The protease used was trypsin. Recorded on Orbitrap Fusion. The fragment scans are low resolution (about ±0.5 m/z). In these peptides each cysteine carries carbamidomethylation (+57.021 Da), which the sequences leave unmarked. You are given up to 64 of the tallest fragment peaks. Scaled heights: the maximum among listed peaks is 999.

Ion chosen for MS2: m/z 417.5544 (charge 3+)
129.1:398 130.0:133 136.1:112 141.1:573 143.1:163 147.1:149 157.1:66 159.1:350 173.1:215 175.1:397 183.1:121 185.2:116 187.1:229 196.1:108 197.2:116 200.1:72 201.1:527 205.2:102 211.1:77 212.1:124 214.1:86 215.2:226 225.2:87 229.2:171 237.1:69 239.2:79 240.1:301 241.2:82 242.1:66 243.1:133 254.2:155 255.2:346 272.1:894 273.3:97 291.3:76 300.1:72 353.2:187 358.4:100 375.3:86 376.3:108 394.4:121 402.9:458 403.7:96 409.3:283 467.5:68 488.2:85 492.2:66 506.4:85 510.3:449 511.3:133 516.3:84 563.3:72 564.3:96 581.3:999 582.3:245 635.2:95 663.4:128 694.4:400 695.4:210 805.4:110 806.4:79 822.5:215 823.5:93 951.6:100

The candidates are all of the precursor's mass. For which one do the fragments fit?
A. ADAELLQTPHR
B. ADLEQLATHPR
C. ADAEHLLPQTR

B
b and y ions matched to peaks: 7 for A, 13 for B and 4 for C.

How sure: secure, 99%
What each peak is: y5 581.3, y2 or a3 272.1, y7-H2O(2+) 402.9, y4 510.3, y6 694.4, y1 175.1, a2 159.1, y2-NH3 255.2, y3 409.3, y5 isotope 582.3, b2 187.1, y7 822.5, y6 isotope 695.4, y2-H2O 254.2, y4 isotope 511.3, y7-NH3 805.4, y3(2+) 205.2, y8 951.6, y5-NH3 564.3, y7 isotope 823.5, y5(2+) 291.3, b3 300.1, y5-H2O 563.3, y8-H2O(2+) 467.5, y4-H2O 492.2, y1-H2O 157.1